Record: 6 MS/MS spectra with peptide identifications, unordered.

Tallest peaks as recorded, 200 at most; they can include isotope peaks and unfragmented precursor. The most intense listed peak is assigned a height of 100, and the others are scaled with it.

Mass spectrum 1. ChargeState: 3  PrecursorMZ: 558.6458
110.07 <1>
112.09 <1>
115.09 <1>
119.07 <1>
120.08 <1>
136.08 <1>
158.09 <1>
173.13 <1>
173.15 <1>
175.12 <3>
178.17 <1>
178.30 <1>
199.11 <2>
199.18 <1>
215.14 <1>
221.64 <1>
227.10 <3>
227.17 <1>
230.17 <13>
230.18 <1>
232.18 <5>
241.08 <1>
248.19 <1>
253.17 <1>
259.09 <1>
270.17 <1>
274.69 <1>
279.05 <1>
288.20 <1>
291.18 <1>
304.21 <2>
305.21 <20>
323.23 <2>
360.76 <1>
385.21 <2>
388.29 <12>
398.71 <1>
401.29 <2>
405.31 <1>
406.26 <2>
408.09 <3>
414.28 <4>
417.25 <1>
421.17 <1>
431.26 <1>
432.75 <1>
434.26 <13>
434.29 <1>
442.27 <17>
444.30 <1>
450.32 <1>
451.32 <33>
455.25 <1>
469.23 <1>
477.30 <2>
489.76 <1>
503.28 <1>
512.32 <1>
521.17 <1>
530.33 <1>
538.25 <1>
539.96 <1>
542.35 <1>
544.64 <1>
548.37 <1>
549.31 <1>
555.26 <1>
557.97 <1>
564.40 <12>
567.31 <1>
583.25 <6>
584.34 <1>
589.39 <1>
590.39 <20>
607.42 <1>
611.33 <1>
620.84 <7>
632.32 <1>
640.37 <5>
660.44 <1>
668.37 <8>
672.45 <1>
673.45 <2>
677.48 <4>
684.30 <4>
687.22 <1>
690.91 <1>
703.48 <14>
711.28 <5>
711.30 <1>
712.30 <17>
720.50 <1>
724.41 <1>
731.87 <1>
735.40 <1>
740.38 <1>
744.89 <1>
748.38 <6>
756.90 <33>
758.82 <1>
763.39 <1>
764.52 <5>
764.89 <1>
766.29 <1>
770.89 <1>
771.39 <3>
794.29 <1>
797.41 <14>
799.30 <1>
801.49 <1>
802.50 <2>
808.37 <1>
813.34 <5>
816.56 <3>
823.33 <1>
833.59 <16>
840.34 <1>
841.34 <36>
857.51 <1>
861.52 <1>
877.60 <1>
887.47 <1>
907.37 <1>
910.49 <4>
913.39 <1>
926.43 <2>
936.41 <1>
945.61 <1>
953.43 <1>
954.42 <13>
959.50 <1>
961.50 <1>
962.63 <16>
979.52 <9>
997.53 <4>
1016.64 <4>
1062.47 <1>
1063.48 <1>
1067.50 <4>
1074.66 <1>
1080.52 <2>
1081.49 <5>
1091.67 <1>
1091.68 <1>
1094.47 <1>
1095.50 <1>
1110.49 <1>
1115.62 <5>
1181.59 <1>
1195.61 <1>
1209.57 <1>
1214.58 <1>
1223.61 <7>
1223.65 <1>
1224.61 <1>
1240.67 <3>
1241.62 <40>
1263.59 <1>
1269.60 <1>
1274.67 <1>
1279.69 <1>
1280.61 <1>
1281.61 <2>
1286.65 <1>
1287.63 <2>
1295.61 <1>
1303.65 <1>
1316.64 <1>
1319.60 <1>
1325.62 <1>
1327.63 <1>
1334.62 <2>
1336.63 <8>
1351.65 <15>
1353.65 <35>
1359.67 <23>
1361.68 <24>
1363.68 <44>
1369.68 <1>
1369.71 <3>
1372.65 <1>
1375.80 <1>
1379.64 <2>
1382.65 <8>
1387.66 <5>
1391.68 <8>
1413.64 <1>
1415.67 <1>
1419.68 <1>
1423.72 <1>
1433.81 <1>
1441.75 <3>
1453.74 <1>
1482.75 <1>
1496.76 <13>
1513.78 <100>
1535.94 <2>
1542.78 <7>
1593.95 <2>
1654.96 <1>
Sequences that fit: {"[+304.2071]-EC[+45.9877]EEIIRK[+304.2071]": "90%"}
Protein match: Fibrinogen beta chain (Fgb, Q8K0E8)
Position in protein: 230-237
Taxon: Mus musculus
Ions assigned: 451.32 (y1), 607.42 (y2), 304.21 (y2 2+), 720.50 (y3), 360.76 (y3 2+), 833.59 (y4), 962.63 (y5), 1091.67 (y6), 1240.67 (y7), 620.84 (y7 2+), 434.26 (b1), 583.25 (b2), 712.30 (b3), 841.34 (b4), 954.42 (b5), 1067.50 (b6), 1223.61 (b7), 434.29 (y1-NH3), 590.39 (y2-NH3), 703.48 (y3-NH3), 816.56 (y4-NH3), 945.61 (y5-NH3), 1223.65 (y7-NH3), 823.33 (b4-H2O), 936.41 (b5-H2O), 406.26 (a1), 555.26 (a2), 684.30 (a3), 813.34 (a4), 926.43 (a5), 1195.61 (a7), 408.09 (C[+45.9877]EE internal), 512.32 (EIIR internal), 521.17 (C[+45.9877]EEI internal), 112.09 (R-NH3 immonium), 305.21 (intact tag), 1224.61 (b7 iso1)

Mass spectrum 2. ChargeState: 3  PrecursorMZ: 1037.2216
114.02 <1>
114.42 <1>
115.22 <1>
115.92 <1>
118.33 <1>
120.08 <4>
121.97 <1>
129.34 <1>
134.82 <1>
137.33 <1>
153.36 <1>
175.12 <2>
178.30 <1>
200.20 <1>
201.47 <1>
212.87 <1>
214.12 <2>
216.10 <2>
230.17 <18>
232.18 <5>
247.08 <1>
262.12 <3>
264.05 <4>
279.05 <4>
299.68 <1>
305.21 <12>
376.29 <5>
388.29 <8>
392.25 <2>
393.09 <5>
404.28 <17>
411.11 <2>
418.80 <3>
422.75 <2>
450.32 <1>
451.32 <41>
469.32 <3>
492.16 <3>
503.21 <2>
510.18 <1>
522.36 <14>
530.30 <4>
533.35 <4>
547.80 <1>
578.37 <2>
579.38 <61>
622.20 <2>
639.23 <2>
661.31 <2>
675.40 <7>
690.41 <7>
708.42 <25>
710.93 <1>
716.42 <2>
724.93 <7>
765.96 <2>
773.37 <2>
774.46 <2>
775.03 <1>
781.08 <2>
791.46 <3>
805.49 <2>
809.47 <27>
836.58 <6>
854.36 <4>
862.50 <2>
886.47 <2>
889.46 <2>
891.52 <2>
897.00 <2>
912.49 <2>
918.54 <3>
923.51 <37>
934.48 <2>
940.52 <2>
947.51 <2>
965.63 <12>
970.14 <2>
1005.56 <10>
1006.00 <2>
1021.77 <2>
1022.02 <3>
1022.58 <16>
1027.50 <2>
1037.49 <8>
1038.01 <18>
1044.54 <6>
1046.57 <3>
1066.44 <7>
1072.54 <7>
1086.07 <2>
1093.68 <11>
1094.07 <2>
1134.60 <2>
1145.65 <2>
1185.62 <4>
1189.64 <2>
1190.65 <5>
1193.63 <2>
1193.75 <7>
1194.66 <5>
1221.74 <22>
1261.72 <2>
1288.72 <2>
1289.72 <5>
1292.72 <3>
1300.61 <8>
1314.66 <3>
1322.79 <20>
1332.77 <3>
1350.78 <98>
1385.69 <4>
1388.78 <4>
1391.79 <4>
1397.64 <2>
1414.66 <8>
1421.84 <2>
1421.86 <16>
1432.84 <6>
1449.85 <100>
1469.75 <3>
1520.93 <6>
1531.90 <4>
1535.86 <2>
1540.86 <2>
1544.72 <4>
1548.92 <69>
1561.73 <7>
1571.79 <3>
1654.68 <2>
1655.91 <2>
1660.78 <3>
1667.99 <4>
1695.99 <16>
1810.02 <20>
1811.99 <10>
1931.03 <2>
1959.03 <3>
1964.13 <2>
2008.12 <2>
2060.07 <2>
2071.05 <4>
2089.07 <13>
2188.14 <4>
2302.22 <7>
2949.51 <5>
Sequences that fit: {"[+304.2071]-VK[+304.2071]EQQEVVFNC[+45.9877]EVNTEGAK[+304.2071]": "90%"}
Protein match: Titin (Ttn, A2ASS6)
Position in protein: 14440-14458
Taxon: Mus musculus
Ions assigned: 451.32 (y1), 522.36 (y2), 579.38 (y3), 708.42 (y4), 809.47 (y5), 923.51 (y6), 1022.58 (y7), 1300.61 (y9), 1414.66 (y10), 1561.73 (y11), 404.28 (b1), 836.58 (b2), 418.80 (b2 2+), 965.63 (b3), 1093.68 (b4), 1221.74 (b5), 1350.78 (b6), 1449.85 (b7), 1548.92 (b8), 1695.99 (b9), 1810.02 (b10), 1959.03 (b11), 1044.54 (b12 2+), 1094.07 (b13 2+), 690.41 (y4-H2O), 791.46 (y5-H2O), 1005.56 (y7-NH3), 1397.64 (y10-NH3), 1332.77 (b6-H2O), 1432.84 (b7-NH3), 716.42 (b7-H2O 2+), 1531.90 (b8-NH3), 765.96 (b8-H2O 2+), 897.00 (b10-NH3 2+), 2071.05 (b12-NH3), 376.29 (a1), 1193.75 (a5), 1322.79 (a6), 1421.86 (a7), 1520.93 (a8), 1667.99 (a9), 1931.03 (a11), 214.12 (VN internal), 216.10 (NT internal), 262.12 (FN internal), 264.05 (NC[+45.9877] internal), 279.05 (C[+45.9877]E internal), 393.09 (NC[+45.9877]E internal), 411.11 (FNC[+45.9877] internal), 492.16 (NC[+45.9877]EV internal), 510.18 (VFNC[+45.9877] internal), 120.08 (F immonium), 305.21 (intact tag)

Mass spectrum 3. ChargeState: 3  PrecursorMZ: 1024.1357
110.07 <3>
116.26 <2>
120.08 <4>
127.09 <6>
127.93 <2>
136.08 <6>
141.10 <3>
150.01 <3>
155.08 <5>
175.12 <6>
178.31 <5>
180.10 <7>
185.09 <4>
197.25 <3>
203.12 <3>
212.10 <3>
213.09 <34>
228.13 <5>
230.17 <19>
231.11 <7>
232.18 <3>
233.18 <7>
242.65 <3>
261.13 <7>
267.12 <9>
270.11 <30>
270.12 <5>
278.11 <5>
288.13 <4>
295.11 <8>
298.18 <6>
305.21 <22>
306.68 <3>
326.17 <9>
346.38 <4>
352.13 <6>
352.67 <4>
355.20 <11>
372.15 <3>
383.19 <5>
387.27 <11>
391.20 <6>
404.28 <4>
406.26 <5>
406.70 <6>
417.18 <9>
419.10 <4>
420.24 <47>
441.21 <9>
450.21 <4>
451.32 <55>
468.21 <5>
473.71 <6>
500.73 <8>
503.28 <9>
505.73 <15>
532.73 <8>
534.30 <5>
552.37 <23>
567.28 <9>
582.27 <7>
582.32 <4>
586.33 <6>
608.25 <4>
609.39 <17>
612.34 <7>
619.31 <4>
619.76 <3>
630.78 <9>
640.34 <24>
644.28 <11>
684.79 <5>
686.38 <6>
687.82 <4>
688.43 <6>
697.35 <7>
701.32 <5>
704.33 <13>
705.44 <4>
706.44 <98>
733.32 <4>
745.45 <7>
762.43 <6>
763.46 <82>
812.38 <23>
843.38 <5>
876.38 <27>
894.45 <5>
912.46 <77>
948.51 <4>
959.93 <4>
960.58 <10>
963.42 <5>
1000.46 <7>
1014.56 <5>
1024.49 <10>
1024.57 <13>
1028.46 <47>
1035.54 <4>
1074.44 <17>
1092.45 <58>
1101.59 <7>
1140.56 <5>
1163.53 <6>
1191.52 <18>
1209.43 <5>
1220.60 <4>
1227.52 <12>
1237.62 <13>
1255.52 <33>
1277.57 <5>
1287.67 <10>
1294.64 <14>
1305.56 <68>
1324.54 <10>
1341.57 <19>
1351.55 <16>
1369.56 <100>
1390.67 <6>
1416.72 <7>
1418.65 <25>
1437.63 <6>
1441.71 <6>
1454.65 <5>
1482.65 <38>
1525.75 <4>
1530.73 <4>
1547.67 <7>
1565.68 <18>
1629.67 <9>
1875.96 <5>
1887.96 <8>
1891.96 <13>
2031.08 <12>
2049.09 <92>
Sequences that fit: {"[+304.2071]-DM[+15.9949]HGDSEYNIM[+15.9949]FGPDIC[+45.9877]GPGTK[+304.2071]": "90%"}
Protein match: Calreticulin (Calr, P14211)
Position in protein: 121-142
Taxon: Mus musculus
Ions assigned: 451.32 (y1), 552.37 (y2), 609.39 (y3), 706.44 (y4), 763.46 (y5), 912.46 (y6), 1140.56 (y8), 1237.62 (y9), 619.31 (y9 2+), 1294.64 (y10), 1441.71 (y11), 420.24 (b1), 567.28 (b2), 704.33 (b3), 352.67 (b3 2+), 876.38 (b5), 963.42 (b6), 1092.45 (b7), 1255.52 (b8), 1369.56 (b9), 1482.65 (b10), 1629.67 (b11), 688.43 (y4-H2O), 745.45 (y5-H2O), 894.45 (y6-H2O), 1220.60 (y9-NH3), 503.28 (b2-CH4SO), 640.34 (b3-CH4SO), 697.35 (b4-CH4SO), 812.38 (b5-CH4SO), 1028.46 (b7-CH4SO), 1074.44 (b7-H2O), 1191.52 (b8-CH4SO), 1305.56 (b9-CH4SO), 1351.55 (b9-H2O), 1418.65 (b10-CH4SO), 733.32 (b10-NH3 2+), 1565.68 (b11-CH4SO), 1227.52 (a8), 1341.57 (a9), 1454.65 (a10), 127.09 (GP-CO internal), 155.08 (GP internal), 185.09 (PD-CO internal), 212.10 (GPG internal), 213.09 (PD internal), 228.13 (NI internal), 261.13 (IM[+15.9949] internal), 267.12 (M[+15.9949]F-CO internal), 270.11 (GPD internal), 278.11 (YN internal), 295.11 (M[+15.9949]F internal), 326.17 (PDI internal), 352.13 (M[+15.9949]FG internal), 383.19 (GPDI internal), 391.20 (YNI internal), 417.18 (FGPD internal), 110.07 (H immonium), 120.08 (F immonium), 136.08 (Y immonium), 305.21 (intact tag)

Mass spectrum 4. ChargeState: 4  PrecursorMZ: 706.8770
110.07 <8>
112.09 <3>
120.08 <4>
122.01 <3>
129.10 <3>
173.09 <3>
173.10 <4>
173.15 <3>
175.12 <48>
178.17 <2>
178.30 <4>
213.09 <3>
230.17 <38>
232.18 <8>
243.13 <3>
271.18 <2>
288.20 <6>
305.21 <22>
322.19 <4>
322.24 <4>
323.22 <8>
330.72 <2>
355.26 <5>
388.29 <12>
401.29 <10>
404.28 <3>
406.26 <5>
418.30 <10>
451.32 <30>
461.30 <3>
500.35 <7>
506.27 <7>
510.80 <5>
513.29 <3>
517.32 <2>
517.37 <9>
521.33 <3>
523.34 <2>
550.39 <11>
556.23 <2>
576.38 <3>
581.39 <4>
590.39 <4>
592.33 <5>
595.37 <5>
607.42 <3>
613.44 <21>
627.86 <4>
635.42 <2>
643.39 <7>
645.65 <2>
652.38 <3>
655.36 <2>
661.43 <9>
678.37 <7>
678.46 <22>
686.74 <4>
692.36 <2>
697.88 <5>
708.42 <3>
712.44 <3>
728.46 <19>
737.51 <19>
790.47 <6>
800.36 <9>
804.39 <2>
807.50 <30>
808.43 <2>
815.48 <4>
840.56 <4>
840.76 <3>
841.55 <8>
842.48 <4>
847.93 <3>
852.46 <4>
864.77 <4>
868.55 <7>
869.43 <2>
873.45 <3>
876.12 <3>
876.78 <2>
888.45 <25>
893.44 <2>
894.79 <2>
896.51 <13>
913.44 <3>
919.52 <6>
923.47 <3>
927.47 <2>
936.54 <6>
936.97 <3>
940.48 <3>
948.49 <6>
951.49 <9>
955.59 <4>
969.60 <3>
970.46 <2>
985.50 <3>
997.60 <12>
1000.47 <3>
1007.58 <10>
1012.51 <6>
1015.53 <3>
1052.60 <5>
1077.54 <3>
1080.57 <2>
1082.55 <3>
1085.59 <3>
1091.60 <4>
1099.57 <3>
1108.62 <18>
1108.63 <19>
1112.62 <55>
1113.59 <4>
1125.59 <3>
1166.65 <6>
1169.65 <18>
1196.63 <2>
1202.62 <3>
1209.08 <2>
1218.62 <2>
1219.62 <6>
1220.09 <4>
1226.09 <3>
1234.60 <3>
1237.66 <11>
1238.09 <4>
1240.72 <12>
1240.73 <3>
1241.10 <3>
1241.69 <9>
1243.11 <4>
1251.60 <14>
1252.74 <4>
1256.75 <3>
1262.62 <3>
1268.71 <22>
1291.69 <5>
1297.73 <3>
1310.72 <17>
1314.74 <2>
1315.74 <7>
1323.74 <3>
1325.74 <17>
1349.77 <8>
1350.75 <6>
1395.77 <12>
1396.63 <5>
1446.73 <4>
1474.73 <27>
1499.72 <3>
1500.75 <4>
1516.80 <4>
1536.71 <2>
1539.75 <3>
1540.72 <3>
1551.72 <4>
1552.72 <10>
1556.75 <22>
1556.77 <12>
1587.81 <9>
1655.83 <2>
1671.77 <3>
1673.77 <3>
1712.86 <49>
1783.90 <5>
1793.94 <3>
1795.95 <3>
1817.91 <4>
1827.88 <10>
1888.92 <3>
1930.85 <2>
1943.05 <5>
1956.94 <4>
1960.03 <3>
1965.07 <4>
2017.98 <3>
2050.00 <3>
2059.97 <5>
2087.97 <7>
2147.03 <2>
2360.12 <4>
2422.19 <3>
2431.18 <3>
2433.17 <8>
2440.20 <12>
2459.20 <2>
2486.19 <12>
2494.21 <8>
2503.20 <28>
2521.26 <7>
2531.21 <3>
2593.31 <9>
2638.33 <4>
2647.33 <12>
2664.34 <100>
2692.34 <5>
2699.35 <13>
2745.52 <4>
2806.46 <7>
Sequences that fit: {"[+304.2071]-K[+304.2071]MEDGVGC[+45.9877]LETAEEAK[+304.2071]R": "90%"}
Protein match: Myosin-9 (Myh9, Q8VDD5)
Position in protein: 1372-1388
Taxon: Mus musculus
Ions assigned: 175.12 (y1), 607.42 (y2), 678.46 (y3), 807.50 (y4), 936.54 (y5), 1007.58 (y6), 1108.63 (y7), 1237.66 (y8), 1350.75 (y9), 1556.77 (y11), 1655.83 (y12), 1712.86 (y13), 1827.88 (y14), 1956.94 (y15), 2087.97 (y16), 737.51 (b1), 868.55 (b2), 997.60 (b3), 1112.62 (b4), 1169.65 (b5), 1268.71 (b6), 1325.74 (b7), 1474.73 (b8), 1587.81 (b9), 1817.91 (b11), 2017.98 (b13), 2147.03 (b14), 590.39 (y2-NH3), 661.43 (y3-NH3), 790.47 (y4-NH3), 919.52 (y5-NH3), 1091.60 (y7-NH3), 1539.75 (y11-NH3), 847.93 (y13-H2O 2+), 970.46 (y15-NH3 2+), 840.56 (a2), 969.60 (a3), 1240.72 (a6), 1446.73 (a8), 112.09 (R-NH3 immonium), 305.21 (intact tag)

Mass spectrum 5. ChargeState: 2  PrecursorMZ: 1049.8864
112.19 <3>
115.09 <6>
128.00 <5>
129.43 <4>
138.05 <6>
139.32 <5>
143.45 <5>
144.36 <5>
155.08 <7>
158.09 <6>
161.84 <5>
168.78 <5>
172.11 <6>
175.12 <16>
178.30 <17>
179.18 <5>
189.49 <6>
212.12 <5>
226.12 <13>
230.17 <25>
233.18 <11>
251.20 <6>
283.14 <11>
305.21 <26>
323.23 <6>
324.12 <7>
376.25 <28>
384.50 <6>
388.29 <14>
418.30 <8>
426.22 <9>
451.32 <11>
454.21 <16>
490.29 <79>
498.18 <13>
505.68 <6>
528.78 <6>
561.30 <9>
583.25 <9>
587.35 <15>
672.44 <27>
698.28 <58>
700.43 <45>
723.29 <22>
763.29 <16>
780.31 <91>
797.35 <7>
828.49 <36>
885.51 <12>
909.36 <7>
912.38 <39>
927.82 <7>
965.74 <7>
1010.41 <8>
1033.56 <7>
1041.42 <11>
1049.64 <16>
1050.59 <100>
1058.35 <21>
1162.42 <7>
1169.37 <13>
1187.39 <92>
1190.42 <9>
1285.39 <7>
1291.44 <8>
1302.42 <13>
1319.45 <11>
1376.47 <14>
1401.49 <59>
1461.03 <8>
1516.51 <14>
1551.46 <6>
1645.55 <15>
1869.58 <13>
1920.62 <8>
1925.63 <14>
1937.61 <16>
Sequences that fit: {"[+304.2071]-C[+45.9877]EDVDEC[+45.9877]EGPQSSC[+45.9877]R": "90%"}
Protein match: Latent-transforming growth factor beta-binding protein 2 (Ltbp2, O08999)
Position in protein: 1124-1138
Taxon: Mus musculus
Ions assigned: 175.12 (y1), 324.12 (y2), 498.18 (y4), 723.29 (y6), 780.31 (y7), 909.36 (y8), 1058.35 (y9), 1187.39 (y10), 1302.42 (y11), 1401.49 (y12), 1516.51 (y13), 1645.55 (y14), 454.21 (b1), 583.25 (b2), 698.28 (b3), 797.35 (b4), 912.38 (b5), 1041.42 (b6), 1190.42 (b7), 1319.45 (b8), 1376.47 (b9), 158.09 (y1-NH3), 763.29 (y7-NH3), 1169.37 (y10-H2O), 1285.39 (y11-NH3), 426.22 (a1), 1162.42 (a7), 155.08 (GP internal), 226.12 (PQ internal), 283.14 (GPQ internal), 305.21 (intact tag)

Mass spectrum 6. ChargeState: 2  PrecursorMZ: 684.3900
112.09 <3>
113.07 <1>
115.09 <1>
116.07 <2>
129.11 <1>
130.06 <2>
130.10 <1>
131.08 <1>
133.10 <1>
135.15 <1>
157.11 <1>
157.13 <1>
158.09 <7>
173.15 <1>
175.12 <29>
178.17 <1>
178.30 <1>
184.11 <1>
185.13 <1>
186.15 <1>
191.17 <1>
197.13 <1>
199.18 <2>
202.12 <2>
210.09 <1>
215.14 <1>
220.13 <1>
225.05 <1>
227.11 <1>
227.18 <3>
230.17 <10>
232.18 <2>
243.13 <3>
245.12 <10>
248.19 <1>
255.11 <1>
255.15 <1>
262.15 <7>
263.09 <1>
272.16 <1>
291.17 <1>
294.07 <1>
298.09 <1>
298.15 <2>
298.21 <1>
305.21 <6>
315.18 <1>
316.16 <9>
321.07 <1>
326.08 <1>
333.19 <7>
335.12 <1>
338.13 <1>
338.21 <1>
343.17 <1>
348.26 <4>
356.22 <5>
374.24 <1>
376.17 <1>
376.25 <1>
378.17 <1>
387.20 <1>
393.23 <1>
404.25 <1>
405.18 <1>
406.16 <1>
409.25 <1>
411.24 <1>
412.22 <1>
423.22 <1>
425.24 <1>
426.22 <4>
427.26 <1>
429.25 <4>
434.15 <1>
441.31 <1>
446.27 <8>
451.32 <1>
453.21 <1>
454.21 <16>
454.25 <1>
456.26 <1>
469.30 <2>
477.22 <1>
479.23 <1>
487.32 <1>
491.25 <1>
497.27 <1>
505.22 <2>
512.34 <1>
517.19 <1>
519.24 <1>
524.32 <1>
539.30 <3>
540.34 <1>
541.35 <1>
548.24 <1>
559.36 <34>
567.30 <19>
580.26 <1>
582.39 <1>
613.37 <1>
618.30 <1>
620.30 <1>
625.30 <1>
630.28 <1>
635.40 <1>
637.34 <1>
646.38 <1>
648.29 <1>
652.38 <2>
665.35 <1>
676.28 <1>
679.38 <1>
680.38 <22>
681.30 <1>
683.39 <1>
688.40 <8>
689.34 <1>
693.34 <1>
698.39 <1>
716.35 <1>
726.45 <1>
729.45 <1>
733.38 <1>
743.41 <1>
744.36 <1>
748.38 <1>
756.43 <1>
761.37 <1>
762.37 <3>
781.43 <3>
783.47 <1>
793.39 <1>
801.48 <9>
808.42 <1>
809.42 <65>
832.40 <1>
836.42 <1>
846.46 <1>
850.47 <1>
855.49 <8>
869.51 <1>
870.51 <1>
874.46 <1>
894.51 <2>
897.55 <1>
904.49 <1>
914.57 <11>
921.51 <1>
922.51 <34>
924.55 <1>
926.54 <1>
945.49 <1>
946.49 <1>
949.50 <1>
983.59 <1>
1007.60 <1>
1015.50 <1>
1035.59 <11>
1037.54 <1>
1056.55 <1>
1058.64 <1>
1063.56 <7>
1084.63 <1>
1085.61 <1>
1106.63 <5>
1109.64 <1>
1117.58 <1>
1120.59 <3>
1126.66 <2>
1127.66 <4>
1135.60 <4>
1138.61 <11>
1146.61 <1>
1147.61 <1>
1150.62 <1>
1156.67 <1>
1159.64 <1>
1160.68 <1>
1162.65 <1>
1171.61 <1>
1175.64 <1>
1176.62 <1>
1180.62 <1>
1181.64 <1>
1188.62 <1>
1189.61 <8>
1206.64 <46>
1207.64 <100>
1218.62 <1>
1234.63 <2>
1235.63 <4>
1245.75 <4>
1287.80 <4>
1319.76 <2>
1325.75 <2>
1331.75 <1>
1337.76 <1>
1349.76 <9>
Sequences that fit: {"[+304.2071]-C[+45.9877]LIEILASR": "90%"}
Ions assigned: 175.12 (y1), 262.15 (y2), 333.19 (y3), 446.27 (y4), 559.36 (y5), 688.40 (y6), 801.48 (y7), 914.57 (y8), 454.21 (b1), 567.30 (b2), 680.38 (b3), 809.42 (b4), 922.51 (b5), 1035.59 (b6), 1106.63 (b7), 157.11 (y1-H2O), 158.09 (y1-NH3), 245.12 (y2-NH3), 315.18 (y3-H2O), 316.16 (y3-NH3), 429.25 (y4-NH3), 541.35 (y5-H2O), 783.47 (y7-H2O), 904.49 (b5-H2O), 1175.64 (b8-H2O), 426.22 (a1), 539.30 (a2), 652.38 (a3), 781.43 (a4), 894.51 (a5), 1007.60 (a6), 157.13 (LA-CO internal), 185.13 (LA internal), 199.18 (LI-CO internal), 215.14 (IE-CO internal), 227.18 (LI internal), 243.13 (IE internal), 272.16 (LAS internal), 298.21 (ILA internal), 338.21 (LIE-H2O internal), 356.22 (LIE internal), 427.26 (EILA internal), 469.30 (LIEI internal), 112.09 (R-NH3 immonium), 129.11 (R immonium), 305.21 (intact tag), 135.15 (reporter ion)

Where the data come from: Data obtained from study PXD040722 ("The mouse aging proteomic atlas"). Species sampled: Mus musculus. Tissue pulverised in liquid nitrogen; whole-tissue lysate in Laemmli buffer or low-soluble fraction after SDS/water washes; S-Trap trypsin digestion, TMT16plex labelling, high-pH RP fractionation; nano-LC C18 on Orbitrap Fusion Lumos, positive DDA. The protein sample was treated with trypsin for digestion. The data come from Orbitrap Fusion Lumos.